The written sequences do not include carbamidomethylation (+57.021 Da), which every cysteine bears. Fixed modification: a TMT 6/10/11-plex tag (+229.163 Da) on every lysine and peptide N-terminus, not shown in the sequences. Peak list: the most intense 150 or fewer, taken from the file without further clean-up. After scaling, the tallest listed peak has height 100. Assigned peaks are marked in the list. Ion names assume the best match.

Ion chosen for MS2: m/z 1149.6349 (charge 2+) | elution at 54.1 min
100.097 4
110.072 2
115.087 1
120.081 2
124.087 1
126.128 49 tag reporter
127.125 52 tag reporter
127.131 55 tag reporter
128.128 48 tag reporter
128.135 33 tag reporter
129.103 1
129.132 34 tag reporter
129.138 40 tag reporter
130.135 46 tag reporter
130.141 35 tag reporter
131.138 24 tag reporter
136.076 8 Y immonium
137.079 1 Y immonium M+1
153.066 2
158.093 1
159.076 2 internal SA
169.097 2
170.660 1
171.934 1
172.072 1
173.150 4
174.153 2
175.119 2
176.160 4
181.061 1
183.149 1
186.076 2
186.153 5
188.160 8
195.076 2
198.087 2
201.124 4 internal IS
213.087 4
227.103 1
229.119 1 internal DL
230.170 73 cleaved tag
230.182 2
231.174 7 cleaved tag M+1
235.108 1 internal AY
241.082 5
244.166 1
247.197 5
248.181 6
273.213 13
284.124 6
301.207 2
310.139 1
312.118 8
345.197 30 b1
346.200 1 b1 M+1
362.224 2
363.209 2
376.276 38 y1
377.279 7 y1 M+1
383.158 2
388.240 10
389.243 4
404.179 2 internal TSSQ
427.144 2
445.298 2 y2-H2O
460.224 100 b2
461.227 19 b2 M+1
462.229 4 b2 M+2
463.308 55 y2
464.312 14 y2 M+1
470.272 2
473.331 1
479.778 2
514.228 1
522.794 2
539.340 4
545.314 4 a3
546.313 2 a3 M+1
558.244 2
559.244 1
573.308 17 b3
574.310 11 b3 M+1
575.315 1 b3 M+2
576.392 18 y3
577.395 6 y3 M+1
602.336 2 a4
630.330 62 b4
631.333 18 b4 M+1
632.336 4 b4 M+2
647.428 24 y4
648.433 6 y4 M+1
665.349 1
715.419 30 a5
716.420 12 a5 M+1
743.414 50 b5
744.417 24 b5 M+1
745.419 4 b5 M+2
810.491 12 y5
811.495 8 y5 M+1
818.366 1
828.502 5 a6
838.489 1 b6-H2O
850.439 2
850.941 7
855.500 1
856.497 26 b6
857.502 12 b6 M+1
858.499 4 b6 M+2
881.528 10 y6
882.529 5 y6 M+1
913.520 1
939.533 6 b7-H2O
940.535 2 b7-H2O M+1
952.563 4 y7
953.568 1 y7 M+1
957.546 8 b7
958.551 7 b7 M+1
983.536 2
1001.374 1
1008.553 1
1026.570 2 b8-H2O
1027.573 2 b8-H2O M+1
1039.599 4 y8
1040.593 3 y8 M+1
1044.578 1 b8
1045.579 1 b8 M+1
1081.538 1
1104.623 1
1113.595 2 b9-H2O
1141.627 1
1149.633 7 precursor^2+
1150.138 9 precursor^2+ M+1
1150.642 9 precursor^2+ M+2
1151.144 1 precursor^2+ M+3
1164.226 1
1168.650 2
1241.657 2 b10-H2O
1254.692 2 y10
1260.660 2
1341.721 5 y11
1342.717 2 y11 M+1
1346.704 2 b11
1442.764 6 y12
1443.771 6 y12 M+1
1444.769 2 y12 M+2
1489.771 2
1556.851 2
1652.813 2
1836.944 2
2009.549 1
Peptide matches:
* DDLGLITSSQSAAYAISK (firm)
Modified residues: only the fixed ones
Calculated monoisotopic mass: 2297.2520 Da
Matched intensity: 87%
Cleavages seen: 16 of 17
Order not shown by the fragments: S9-Q10

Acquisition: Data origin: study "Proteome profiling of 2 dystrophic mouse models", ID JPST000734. The sample was sourced from Mus musculus. The enzyme used for digestion was trypsin. Spectra were recorded on Q Exactive using HCD fragmentation.